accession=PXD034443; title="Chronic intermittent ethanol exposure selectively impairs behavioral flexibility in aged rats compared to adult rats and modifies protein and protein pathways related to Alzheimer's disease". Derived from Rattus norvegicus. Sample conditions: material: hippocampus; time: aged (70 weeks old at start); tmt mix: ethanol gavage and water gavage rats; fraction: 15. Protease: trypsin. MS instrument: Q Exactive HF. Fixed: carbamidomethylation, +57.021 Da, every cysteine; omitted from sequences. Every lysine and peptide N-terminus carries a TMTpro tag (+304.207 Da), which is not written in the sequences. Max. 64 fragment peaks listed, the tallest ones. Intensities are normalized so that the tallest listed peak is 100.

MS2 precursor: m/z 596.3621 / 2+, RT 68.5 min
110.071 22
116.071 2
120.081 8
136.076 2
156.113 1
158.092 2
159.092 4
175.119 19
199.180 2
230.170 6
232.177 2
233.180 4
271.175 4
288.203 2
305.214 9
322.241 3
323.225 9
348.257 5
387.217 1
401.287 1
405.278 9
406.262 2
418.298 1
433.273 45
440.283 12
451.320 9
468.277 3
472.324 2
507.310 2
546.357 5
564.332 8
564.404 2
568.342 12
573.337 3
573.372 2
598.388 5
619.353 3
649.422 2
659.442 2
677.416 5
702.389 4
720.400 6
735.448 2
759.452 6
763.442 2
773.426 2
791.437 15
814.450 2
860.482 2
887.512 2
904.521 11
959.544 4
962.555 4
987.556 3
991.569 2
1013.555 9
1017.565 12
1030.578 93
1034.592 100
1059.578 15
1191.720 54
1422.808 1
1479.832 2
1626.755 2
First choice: QWTALIR
Conf.: 0.99
Formula: C49[13C]7H91N13[15N]2O13; Calculated monoisotopic mass: 1190.7096 Da; Error: +0.0 ppm; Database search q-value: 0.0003; Protein: HEAT repeat containing 5B (Heatr5b, A0ABK0LGW6); Residues: 1837-1843; Organism: Rattus norvegicus; Order taken from the database: none
Fragment assignments:
* 158.092 = y1-NH3
* 159.092 = immonium W
* 175.119 = y1
* 271.175 = y2-NH3
* 288.203 = y2
* 305.214 = intact tag
* 401.287 = y3
* 405.278 = a1
* 433.273 = b1
* 472.324 = y4
* 573.372 = y5
* 619.353 = b2
* 702.389 = b3-H2O
* 720.400 = b3
* 759.452 = y6
* 763.442 = a4
* 773.426 = b4-H2O
* 791.437 = b4
* 904.521 = b5
* 1191.720 = p